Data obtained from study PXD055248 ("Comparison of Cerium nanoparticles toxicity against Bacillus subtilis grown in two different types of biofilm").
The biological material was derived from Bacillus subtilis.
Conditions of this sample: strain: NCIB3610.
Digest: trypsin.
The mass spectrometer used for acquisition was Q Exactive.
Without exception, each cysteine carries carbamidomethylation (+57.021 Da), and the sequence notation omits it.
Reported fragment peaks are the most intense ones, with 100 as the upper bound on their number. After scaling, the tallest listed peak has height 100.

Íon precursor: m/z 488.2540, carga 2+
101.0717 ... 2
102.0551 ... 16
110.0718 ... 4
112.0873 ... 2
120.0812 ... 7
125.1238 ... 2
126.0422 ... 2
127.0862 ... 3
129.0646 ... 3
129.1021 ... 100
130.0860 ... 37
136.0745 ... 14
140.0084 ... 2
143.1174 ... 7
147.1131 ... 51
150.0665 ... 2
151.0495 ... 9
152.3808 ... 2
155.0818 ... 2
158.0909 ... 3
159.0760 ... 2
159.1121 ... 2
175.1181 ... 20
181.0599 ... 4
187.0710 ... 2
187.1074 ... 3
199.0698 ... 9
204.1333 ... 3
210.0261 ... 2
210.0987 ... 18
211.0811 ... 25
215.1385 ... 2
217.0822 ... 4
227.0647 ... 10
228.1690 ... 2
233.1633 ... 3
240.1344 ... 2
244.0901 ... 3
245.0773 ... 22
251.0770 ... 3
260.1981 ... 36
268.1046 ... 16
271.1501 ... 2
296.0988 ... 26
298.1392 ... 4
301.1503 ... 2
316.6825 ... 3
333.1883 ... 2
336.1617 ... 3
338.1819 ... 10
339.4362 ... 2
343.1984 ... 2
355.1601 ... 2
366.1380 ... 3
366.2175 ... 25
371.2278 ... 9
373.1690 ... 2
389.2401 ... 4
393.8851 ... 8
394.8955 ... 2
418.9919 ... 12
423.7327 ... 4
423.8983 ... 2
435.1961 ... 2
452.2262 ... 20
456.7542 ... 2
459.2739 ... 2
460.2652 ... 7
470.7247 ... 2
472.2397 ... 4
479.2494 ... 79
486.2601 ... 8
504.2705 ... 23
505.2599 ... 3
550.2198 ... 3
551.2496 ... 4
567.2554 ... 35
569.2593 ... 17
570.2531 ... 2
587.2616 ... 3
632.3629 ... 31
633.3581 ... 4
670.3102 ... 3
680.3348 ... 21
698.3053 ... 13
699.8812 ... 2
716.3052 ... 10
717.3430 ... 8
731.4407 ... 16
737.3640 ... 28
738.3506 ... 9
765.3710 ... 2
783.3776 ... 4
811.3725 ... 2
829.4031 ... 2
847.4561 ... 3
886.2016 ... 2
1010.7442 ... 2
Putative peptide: EDVKDELK
Estimated probability: 99%
PTMs: none | Elemental formula: C41H70N10O17 | Precursor mass error: +1.4 ppm | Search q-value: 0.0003 | Protein: Uncharacterized protein YtxH (ytxH, P40780) | Position in protein: 133-140 | Organism: Bacillus subtilis | Precursor neutral mass: 974.493 Da | Stretches of unproven order: none
Annotation: a1 at 102.06, y1-H2O at 129.10, y1-NH3 at 130.09, y1 at 147.11, a2 at 217.08, b2-H2O at 227.06, internal-VK at 228.17, b2 at 245.08, y2 at 260.20, y5 2+ at 316.68, internal-DVK at 343.20, y6 2+ at 366.22, y3-H2O at 371.23, y3 at 389.24, y7 2+ at 423.73, b4 at 472.24, precursor-H2O 2+ at 479.25, y4-H2O at 486.26, y4 at 504.27, b5-H2O at 569.26, b5 at 587.26, y5 at 632.36, b6-H2O at 698.31, b6 at 716.31, y6 at 731.44, b7-H2O at 811.37, b7 at 829.40